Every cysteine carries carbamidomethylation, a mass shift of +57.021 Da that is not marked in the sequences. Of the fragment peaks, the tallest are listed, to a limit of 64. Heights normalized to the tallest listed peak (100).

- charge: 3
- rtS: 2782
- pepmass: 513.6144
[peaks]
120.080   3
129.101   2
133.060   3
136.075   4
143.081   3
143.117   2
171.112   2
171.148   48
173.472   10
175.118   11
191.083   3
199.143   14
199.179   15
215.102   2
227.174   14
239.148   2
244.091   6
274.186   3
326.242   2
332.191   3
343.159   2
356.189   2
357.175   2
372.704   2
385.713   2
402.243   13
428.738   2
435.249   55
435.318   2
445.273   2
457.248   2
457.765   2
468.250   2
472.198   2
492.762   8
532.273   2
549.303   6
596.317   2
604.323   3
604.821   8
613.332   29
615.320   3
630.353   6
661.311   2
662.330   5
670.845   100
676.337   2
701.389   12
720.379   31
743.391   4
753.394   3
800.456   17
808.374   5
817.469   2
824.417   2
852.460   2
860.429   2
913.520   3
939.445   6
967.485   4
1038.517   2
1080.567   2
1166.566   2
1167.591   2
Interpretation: VVDQLDVRPDQVR - 0.99
PTMs: none
Calculated monoisotopic mass: 1537.8213 Da
Mass error: +0.1 ppm
Share of listed intensity explained: 70%
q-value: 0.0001
Precursor neutral mass: 1537.821 Da
Stretches of unproven order: R8-D10
What each peak is: 175.118 -> y1 +R, 274.186 -> y2 +V, 402.243 -> y3 +Q, 385.713 -> y6(2+) +RPD, 435.249 -> y7(2+) +V, 492.762 -> y8(2+) +D, 549.303 -> y9(2+) +L, 613.332 -> y10(2+) +Q, 670.845 -> y11(2+) +D, 720.379 -> y12(2+) +V, 199.143 -> b2 +VV, 596.317 -> y5-18, 753.394 -> y6-17, 852.460 -> y7-17, 967.485 -> y8-17, 1080.567 -> y9-17, 604.323 -> y10-18(2+), 604.821 -> y10-17(2+), 662.330 -> y11-17(2+), 171.148 -> a2, 215.102 -> int(VD), 244.091 -> int(DQ), 343.159 -> int(VDQ), 357.175 -> int(DQL), 468.250 -> int(DVRP), 472.198 -> int(DQLD)
Probable second peptide in the scan: ILVAGQIGAGK (2+, m/z 513.82): 227.174 -> b2, 326.242 -> b3, 332.191 -> y4, 445.273 -> y5, 630.353 -> y7, 701.389 -> y8, 800.456 -> y9

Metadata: The biological source of the sample is Labeo rohita. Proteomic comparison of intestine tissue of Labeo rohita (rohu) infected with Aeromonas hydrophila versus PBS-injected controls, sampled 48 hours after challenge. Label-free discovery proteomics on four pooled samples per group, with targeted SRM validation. Experimental condition: material: intestine tissue; treatment: vehicle (PBS injection); time: 48 hours post infection. Protein cleavage by trypsin. Instrument: Orbitrap Fusion, HCD.